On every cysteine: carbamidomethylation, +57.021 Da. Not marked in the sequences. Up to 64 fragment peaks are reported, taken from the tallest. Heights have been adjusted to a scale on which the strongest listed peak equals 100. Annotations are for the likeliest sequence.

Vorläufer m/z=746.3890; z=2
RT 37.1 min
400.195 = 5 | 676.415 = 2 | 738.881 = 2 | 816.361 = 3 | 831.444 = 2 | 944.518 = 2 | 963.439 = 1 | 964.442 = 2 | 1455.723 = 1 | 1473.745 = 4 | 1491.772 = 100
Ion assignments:
y(6) 676.415
b(3) 400.195
b(7) 816.361
b(8) 963.439
precursor 1491.772
Peptide matches:
1. RQDFGPDFVALAR (prob. 90%)
Modified residues: none; Mass error: +0.3 ppm; Matched intensity: 90%; Bonds covered: 3 of 12; From protein: Uncharacterized protein (CCNA_01929, A0A0H3C938); Position in protein: 83-95

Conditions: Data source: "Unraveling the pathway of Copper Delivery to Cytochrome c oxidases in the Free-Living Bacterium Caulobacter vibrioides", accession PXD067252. The sample analysed here came from Caulobacter vibrioides NA1000. Sample conditions: strain: NA1000; material: whole cells. Proteolysis: trypsin. Instrument used: timsTOF Pro.